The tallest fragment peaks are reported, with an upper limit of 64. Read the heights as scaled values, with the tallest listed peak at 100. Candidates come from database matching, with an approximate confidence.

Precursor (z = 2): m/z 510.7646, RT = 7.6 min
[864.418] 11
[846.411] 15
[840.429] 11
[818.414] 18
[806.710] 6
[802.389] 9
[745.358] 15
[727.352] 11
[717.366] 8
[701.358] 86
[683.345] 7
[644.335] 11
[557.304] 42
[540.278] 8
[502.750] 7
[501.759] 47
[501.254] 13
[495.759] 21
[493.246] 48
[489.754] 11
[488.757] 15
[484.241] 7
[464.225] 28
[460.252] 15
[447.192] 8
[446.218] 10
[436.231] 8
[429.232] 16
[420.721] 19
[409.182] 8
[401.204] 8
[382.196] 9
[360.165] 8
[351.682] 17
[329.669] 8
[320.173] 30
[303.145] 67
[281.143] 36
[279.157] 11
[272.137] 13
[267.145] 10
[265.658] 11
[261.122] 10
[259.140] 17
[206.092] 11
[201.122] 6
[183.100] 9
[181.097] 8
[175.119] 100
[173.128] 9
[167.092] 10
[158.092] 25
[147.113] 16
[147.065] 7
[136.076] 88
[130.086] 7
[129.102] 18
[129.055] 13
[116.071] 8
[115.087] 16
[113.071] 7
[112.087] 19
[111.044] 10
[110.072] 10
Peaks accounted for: {"112.087": "R-NH3 immonium", "136.076": "Y immonium", "158.092": "y1-NH3", "175.119": "y1", "259.140": "y2-NH3", "272.137": "b5-H2O²⁺", "279.157": "y5²⁺", "281.143": "b5²⁺", "303.145": "b2-NH3", "320.173": "b2", "329.669": "b6²⁺", "360.165": "b3-NH3", "420.721": "y8-NH3²⁺", "429.232": "y8²⁺", "436.231": "a4", "446.218": "b4-H2O", "460.252": "y4", "464.225": "b4", "501.759": "parent-H2O²⁺", "540.278": "y5-NH3", "557.304": "y5", "644.335": "y6", "683.345": "y7-H2O", "701.358": "y7", "717.366": "a7", "727.352": "b7-H2O", "745.358": "b7", "818.414": "a8", "840.429": "y8-NH3", "846.411": "b8"}
Leading candidate: YRGSPPSTR, almost certain, 99%
Mods: none
Formula: C43H69N15O14
Error: -0.2 ppm
Intensity explained: 67%
Cleavages seen: 8 of 8
Source protein: Ribonuclease-like 3 (LOC106604501, A0A1S3RS25)
Location: 118-126
Taxon: Salmo salar
Measured neutral mass: 1019.515 Da
Order not shown by the fragments: none

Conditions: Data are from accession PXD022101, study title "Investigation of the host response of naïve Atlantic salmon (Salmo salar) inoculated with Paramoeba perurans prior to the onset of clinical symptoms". Organism: Salmo salar. Experimental condition: material: blood serum. Protein cleavage by trypsin. Acquisition details: instrument Q Exactive, fragmentation HCD.